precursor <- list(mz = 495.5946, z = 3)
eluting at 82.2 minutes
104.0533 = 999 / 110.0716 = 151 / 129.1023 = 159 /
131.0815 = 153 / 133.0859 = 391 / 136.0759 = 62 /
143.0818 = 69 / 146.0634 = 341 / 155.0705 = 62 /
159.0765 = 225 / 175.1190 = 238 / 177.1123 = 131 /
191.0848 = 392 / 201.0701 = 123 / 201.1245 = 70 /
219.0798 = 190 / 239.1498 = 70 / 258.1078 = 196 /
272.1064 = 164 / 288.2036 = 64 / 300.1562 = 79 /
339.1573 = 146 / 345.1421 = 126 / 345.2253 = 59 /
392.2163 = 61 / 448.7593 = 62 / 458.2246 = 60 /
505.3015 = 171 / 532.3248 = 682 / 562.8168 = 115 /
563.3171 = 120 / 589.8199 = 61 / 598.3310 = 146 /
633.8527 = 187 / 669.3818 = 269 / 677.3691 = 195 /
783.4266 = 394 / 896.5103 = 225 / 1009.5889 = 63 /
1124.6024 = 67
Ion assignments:
175.1190	y1
288.2036	y2
532.3248	y4
669.3818	y5
783.4266	y6
392.2163	y6++
896.5103	y7
448.7593	y7++
1009.5889	y8
505.3015	y8++
562.8168	y9++
598.3310	y10++
633.8527	y11++
677.3691	y12++
219.0798	b2
589.8199	y10-NH3++
201.0701	b2-H2O
272.1064	b3-H2O
191.0848	a2
131.0815	int. SA-CO
143.0818	int. AA
159.0765	int. SA
258.1078	int. AAD
300.1562	int. ADL
345.1421	int. SAAD
104.0533	immonium M
110.0716	immonium H
563.3171	y9++ M+1
Top hit: MSAADLLNHPFLR 99%
Modifications: none
Explained intensity: 79%
Backbone bonds with an ion: 11 of 12
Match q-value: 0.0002
Protein match: mitogen-activated protein kinase kinase (AXG93_3384s1920, A0A176WF22)
Protein positions: 363-375
Protein's organism: Marchantia polymorpha
Precursor neutral mass: 1483.762 Da

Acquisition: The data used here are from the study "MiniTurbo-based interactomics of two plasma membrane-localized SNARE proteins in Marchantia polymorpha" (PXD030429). Taxon: Marchantia polymorpha. The study sets up miniTurbo-based proximity biotin labelling in the liverwort Marchantia polymorpha, using the plasma membrane SNARE proteins MpSYP12A and MpSYP13B as baits. Streptavidin pulldowns are compared with a Myc co-immunoprecipitation approach to identify candidate interactors of each SNARE. Peptides were generated by digestion with trypsin. The instrument in this experiment was Q Exactive; ions were fragmented by HCD.